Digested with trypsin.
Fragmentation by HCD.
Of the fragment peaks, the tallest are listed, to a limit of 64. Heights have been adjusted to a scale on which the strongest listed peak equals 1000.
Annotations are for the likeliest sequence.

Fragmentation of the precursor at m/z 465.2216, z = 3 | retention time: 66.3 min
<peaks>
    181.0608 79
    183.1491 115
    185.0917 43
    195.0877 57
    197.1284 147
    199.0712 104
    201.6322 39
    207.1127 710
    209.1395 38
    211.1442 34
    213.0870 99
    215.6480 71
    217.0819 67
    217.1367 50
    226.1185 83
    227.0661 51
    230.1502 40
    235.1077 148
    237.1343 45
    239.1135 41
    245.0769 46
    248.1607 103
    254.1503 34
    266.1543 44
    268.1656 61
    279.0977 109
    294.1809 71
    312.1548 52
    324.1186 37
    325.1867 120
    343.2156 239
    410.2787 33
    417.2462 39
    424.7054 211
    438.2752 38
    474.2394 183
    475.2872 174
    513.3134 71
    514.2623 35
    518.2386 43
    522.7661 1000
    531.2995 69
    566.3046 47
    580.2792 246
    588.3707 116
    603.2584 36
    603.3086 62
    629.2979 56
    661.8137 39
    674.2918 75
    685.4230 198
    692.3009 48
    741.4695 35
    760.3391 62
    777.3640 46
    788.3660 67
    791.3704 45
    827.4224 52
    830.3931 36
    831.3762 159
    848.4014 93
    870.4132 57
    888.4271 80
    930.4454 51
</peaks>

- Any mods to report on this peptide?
  None.

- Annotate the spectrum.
    185.0917 int DP-CO
  197.1284 int PV
  201.6322 y3++
  207.1127 a2
  213.0870 int DP
  217.0819 int DE-CO
  227.0661 int DE-H2O
  235.1077 b2
  245.0769 int DE
  266.1543 y4++
  268.1656 int PVA
  279.0977 int YD
  312.1548 int DPV
  424.7054 y7++
  474.2394 y8++
  522.7661 y9++
  531.2995 y4
  580.2792 y10++
  629.2979 y5-NH3
  661.8137 y11++
  760.3391 y6-NH3
  777.3640 y6
  830.3931 y7-H2O
  831.3762 y7-NH3
  848.4014 y7
  930.4454 y8-NH3

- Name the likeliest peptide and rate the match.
  AYDPVAMDEARR (99%)

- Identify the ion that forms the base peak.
  m/z 522.7661 is identified as y9++, representing the last 9 residues (PVAMDEARR), charge 2+.